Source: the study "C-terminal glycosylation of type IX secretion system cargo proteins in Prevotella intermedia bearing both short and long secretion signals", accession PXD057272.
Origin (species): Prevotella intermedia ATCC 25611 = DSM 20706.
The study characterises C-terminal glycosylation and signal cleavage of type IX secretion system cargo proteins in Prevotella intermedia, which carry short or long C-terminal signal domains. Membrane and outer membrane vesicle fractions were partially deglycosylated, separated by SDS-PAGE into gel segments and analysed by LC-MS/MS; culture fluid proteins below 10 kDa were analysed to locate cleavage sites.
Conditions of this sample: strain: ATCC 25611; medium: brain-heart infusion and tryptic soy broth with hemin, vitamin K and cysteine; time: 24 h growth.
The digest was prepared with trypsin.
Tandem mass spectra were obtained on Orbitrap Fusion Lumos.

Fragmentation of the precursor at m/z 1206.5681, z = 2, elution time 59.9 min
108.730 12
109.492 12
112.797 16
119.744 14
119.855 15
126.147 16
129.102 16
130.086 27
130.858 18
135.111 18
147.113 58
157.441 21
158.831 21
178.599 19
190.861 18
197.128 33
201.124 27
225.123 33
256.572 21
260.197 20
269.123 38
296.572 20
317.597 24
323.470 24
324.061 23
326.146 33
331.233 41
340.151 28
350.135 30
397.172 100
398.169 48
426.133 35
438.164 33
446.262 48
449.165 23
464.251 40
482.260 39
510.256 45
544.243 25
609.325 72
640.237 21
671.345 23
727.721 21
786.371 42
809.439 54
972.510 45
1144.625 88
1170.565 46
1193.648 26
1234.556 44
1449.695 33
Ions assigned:
147.113  y1
260.197  y2
331.233  y3
446.262  y4
609.325  y5
809.439  y7
972.510  y8
1234.556  y10
225.123  b2
340.151  b3
397.172  b4
510.256  b5
129.102  y1-H2O
130.086  y1-NH3
1170.565  y10-CH4SO
197.128  a2
482.260  a5
269.123  internal GPN
326.146  internal GPNG
350.135  internal YDA
398.169  internal PNGE
426.133  internal M(+15.99)DY
Assignment: (-17.03)-QLDGLGPNGETIM(+15.99)DYSIYDAIK
ID confidence: 99%
PTMs: cyclisation to pyroglutamate on the N-terminus and oxidation on M13
Calculated monoisotopic mass: 2411.1203 Da
Mass error: +0.6 ppm
Bond coverage: 12 of 21
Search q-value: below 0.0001
Order not fixed by the main ion series: Q1-L2, G6-I12, M13-D14, S16-I17